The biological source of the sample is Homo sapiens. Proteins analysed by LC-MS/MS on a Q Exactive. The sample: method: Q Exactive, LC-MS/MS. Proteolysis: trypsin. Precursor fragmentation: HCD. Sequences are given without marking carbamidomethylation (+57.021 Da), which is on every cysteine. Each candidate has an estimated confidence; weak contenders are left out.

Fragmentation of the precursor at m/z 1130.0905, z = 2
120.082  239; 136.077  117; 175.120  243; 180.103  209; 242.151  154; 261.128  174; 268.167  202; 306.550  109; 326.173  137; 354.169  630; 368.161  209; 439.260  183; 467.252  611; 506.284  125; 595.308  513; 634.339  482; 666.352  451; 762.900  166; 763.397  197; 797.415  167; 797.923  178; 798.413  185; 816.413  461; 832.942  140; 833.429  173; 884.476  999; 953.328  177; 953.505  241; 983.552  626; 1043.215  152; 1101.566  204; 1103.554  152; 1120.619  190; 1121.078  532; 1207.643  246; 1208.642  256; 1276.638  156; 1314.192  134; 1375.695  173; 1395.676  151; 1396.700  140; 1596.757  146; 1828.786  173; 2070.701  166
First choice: (pyro)-QEILQASGELSHVHIQSMLR
Match confidence: 0.99
Modified residues: cyclisation to pyroglutamate on the N-terminus; Intensity explained: 65%; Bonds covered: 11 of 19; Source protein: Acetyl-CoA carboxylase 2 (ACACB, O00763); Location: 2341-2360; Taxon: Homo sapiens; Measured neutral mass: 2258.166 Da; Stretches of unproven order: Q1-I3, S7-L10, H14-I15, S17-L19
Peak assignments: y1 175.120; internal LQ 242.151; a3 326.173; b3 354.169; a4 439.260; b4 467.252; y4 506.284; b5 595.308; y5 634.339; b6 666.352; y14++ 797.415; y14++ isotope 797.923; y15++ 832.942; y7 884.476; y17++ 953.505; y8 983.552; y9 1120.619; parent-H2O++ 1121.078; y10 1207.643; y10 isotope 1208.642; b12 1276.638; b13 1375.695